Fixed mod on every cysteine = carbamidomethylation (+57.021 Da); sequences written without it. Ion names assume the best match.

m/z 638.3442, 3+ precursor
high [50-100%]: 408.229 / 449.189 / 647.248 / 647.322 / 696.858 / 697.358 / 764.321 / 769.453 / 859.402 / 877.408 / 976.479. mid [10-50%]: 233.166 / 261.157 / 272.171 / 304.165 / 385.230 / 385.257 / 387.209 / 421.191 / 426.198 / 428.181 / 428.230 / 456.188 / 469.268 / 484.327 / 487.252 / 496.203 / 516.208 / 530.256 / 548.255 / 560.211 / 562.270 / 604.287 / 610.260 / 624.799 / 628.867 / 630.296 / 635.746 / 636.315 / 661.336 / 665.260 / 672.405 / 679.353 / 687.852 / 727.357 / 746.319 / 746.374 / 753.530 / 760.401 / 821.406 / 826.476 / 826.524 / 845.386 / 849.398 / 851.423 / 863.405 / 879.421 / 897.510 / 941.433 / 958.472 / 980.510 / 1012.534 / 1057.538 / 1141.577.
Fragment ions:
  233.166 a2
  261.157 b2
  272.171 y2
  385.230 y7++
  385.257 y3
  408.229 b3
  484.327 y4
  496.203 int PGPED
  672.405 y6
  687.852 y14-H2O++
  696.858 y14++
  697.358 y14++ 13C
  769.453 y7
  826.476 y8
  897.510 y9
  1012.534 y10
  1141.577 y11
Top hit: FLFIPGPEDAGPSTVLPR
Certainty: confident
Mods: none
Calculated monoisotopic mass: 1912.0094 Da
Precursor mass error: +0.7 ppm
Matched intensity: 32%
Bond coverage: 12 of 17
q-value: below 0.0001
Observed mass: 1912.011 Da
Stretches of unproven order: F1-L2, P5-P7, S13-T14, P17-R18

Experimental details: In terms of species, the sample is from Arabidopsis thaliana. Experimental condition: extract: IgG bead affinity purification, in-gel tryptic digest. Digestion protease: trypsin. The measurements were made on maXis.